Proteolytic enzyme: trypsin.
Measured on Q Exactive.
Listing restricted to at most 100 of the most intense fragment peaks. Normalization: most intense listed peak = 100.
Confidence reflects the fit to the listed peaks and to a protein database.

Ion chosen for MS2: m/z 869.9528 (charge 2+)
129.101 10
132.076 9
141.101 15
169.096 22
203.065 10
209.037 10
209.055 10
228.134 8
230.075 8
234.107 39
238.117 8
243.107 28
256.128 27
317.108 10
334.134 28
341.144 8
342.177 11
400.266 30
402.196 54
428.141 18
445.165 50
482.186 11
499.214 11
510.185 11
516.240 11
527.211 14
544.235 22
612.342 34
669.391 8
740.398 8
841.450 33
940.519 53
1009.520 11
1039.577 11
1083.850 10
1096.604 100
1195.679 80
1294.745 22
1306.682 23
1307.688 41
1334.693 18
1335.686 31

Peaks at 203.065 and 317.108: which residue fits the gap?
Gap: 114.043 | Match: asparagine (N) | Residue mass: 114.043

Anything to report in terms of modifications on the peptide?
No modifications to list.

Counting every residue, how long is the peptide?
Number of residues: 16.

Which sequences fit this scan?
- SDNQVVGVVTQPDRPK: 99%

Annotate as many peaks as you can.
129.101 y1-H2O+ | 203.065 b2+ | 228.134 internal QV | 230.075 internal DN | 243.107 internal NQ | 317.108 b3+ | 341.144 internal QPD | 342.177 internal NQV | 400.266 y3+ | 428.141 b4-NH3+ | 445.165 b4+ | 516.240 a5+ | 527.211 b5-NH3+ | 544.235 b5+ | 612.342 y5+ | 740.398 y6+ | 841.450 y7+ | 940.519 y8+ | 1039.577 y9+ | 1096.604 y10+ | 1195.679 y11+ | 1294.745 y12+

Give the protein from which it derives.
Methionyl-tRNA formyltransferase (fmt, A0A0K2G7B3), residues 17 to 32.